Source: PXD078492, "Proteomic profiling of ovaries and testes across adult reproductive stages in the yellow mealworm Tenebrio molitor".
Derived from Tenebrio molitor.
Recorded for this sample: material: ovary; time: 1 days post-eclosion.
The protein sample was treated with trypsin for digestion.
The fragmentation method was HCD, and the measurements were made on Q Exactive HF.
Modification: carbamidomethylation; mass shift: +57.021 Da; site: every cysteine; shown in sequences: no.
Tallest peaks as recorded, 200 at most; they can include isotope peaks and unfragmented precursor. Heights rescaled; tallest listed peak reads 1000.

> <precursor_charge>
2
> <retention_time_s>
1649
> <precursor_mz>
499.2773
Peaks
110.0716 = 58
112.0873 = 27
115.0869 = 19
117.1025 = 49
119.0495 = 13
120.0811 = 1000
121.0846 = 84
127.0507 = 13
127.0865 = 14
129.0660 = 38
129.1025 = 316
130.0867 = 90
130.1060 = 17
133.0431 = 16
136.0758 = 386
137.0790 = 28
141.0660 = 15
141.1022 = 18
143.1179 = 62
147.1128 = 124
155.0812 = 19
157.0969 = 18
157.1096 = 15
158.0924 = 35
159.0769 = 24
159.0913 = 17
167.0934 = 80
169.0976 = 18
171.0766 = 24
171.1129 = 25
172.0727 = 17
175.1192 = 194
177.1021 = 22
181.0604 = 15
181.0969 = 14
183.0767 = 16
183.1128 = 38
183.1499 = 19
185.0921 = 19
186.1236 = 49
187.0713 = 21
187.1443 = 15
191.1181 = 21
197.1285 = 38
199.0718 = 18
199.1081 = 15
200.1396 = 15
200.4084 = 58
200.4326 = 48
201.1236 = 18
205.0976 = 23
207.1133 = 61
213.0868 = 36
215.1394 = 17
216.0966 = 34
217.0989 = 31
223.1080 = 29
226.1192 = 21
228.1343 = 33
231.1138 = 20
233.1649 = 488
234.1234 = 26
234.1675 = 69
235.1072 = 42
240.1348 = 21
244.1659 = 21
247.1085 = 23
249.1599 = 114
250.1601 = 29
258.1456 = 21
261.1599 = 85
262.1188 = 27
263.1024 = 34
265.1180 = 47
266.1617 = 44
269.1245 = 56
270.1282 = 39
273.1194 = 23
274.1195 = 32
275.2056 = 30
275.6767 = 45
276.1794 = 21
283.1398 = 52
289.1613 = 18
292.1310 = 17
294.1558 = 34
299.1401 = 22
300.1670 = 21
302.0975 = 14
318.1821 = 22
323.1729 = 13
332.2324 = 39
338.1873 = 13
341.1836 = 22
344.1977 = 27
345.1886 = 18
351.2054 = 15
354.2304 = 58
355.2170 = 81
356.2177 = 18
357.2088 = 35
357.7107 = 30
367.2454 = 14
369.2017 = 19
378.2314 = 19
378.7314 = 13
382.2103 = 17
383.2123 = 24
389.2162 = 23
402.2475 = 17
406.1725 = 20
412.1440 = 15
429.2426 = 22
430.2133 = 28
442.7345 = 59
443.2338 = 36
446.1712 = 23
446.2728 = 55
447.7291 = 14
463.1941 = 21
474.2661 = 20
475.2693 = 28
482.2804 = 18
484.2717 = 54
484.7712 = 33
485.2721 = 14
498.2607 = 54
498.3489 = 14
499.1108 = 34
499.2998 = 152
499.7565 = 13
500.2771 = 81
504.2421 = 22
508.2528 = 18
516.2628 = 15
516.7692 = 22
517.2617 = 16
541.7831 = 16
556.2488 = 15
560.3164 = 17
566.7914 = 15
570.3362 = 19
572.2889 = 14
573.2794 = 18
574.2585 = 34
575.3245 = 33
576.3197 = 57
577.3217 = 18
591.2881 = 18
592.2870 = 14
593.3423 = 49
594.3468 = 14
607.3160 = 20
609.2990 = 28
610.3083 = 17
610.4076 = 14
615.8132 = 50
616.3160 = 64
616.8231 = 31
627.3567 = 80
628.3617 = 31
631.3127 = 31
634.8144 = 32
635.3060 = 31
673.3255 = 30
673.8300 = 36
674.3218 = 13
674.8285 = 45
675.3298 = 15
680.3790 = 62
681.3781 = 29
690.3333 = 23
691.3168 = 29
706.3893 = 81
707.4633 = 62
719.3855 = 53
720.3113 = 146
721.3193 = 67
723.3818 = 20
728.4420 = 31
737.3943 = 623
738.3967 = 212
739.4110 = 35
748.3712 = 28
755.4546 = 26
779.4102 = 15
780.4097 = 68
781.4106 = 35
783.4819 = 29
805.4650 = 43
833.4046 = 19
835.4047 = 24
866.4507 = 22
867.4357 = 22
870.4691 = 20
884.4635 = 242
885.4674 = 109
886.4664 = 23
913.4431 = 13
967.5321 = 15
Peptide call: LFGSFNGKK (99%)
Modified residues: none
Elemental formula: C47H72N12O12
Bonds covered: 8 of 8
Order taken from the database: none
Fragment matches: immonium F 120.0811, immonium F isotope 121.0846, y1-H2O 129.1025, y1-NH3 130.0867, y1-H2O isotope 130.1060, y1 147.1128, NG internal 172.0727, FG-CO internal 177.1021, GK internal 186.1236, FG internal 205.0976, SF-CO internal 207.1133, SF-H2O internal 217.0989, a2 233.1649, FN-CO internal 234.1234, a2 isotope 234.1675, SF internal 235.1072, b2 261.1599, FN internal 262.1188, FGS-H2O internal 274.1195, y2 275.2056, FGS internal 292.1310, b3-H2O 300.1670, b3 318.1821, y3 332.2324, y7 2+ 369.2017, GSFN internal 406.1725, y4-NH3 429.2426, y8 2+ 442.7345, y8 2+ isotope 443.2338, y4 446.2728, y5-NH3 576.3197, y5-NH3 isotope 577.3217, y5 593.3423, y5 isotope 594.3468, y6 680.3790, y6 isotope 681.3781, y7-H2O 719.3855, y7 737.3943, y7 isotope 738.3967, y8-H2O 866.4507, y8-NH3 867.4357, y8 884.4635, y8 isotope 885.4674, y8 2nd isotope 886.4664